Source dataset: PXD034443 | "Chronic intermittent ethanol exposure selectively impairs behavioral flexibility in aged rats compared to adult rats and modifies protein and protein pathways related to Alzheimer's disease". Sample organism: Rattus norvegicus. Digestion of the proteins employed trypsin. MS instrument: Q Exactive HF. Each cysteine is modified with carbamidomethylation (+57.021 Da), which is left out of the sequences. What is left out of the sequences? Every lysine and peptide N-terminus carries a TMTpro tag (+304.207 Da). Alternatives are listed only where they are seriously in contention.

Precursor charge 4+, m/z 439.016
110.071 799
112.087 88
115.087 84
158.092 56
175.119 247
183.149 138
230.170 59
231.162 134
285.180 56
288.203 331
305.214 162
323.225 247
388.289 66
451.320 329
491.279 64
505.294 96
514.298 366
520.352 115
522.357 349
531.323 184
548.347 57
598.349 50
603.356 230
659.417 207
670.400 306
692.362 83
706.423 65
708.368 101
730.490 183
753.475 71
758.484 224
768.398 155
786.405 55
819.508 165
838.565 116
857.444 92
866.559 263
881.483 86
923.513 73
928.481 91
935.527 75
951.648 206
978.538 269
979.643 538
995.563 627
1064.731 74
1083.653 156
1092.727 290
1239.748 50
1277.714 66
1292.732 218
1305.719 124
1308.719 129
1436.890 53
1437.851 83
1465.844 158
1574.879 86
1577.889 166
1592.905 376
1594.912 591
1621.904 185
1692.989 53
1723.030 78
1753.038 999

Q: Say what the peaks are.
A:
175.119	y1 +R
288.203	y2 +L
514.298	y4 +PE
670.400	y5 +R
995.563	y8 +PLD
603.356	y10^2 +PI
1292.732	y11 +S
231.162	b1^2 +R
548.347	b2 +S
758.484	b4 +PI
1083.653	b7 +PLD
1239.748	b8 +R
1465.844	b10 +PE
158.092	y1-17
768.398	y6-17
881.483	y7-17
978.538	y8-17
531.323	b2-17
520.352	a2
730.490	a4
1437.851	a10
1753.038	precursor
708.368	internal-PLDRPE
112.087	Imm-R-17
305.214	whole tag

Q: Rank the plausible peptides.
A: RSPIPLDRPELR
Confidence: very strong, 99%
Could also be: nothing close

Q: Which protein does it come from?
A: Regulating synaptic membrane exocytosis protein 2 (Rims2, Q9JIS1), residues 438 to 449.

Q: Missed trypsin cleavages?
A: Total missed: 1 (after R1).

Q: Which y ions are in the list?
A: y1, y2, y4, y5, y8, y10 and y11.